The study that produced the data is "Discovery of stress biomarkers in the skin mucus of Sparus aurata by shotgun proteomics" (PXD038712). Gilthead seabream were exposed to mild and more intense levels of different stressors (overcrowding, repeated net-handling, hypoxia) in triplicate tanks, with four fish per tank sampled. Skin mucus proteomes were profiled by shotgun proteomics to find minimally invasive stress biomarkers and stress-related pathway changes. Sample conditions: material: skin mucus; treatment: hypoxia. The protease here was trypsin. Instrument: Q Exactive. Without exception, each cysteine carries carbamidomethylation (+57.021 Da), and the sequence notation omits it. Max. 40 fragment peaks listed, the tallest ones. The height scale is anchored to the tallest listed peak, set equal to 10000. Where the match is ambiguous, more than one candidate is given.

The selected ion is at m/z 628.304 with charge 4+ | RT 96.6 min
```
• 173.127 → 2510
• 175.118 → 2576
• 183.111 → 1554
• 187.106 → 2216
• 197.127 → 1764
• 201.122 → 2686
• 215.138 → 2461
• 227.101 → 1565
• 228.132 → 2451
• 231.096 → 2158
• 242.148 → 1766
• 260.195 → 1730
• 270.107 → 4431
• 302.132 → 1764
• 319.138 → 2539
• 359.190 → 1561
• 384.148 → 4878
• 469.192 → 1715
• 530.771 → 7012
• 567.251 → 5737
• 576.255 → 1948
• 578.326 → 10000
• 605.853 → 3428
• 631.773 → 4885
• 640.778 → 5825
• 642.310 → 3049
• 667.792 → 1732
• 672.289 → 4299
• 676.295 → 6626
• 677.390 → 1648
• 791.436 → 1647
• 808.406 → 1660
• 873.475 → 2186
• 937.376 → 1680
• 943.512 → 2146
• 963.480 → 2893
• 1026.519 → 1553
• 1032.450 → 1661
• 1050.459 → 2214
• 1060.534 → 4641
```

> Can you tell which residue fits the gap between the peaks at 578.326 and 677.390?
Gap 99.064: valine (V), residue mass 99.068.

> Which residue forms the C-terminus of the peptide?
Lysine, K.

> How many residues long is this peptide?
Length: 23 residues.

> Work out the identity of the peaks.
y_2 +IK = 260.195; y_5 +GFN = 578.326; y_6 +V = 677.390; y_7 +N = 791.436; y_9 +GD = 963.480; y_10 +P = 1060.534; y_10(2+) = 530.771; b_2 +SV = 187.106; b_8 = 937.376; b_8(2+) = 469.192; b_9 +L = 1050.459; b_10(2+) +T = 576.255; b_11(2+) +E = 640.778; b_12(2+) +A = 676.295; b_9-H2O = 1032.450; b_10-H2O(2+) = 567.251; b_11-H2O(2+) = 631.773; internal SL-CO = 173.127; internal SL-H2O = 183.111; internal VP = 197.127; internal SL = 201.122; internal LT = 215.138; internal NI = 228.132; internal TE = 231.096; internal PGD = 270.107; internal TEA = 302.132; internal GFN = 319.138; internal PGDN = 384.148

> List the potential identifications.
SVEMHHESLTEAVPGDNVGFNIK [0.99]

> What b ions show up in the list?
b2, b8, b9, b10, b11 and b12.

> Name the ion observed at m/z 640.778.
The peak at m/z 640.778 is the ion b_11(2+), which here means the first 11 residues (SVEMHHESLTE), charge 2+.

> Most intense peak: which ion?
At m/z 578.326 the ion is y_5, which denotes the last 5 residues (GFNIK), charge 1+.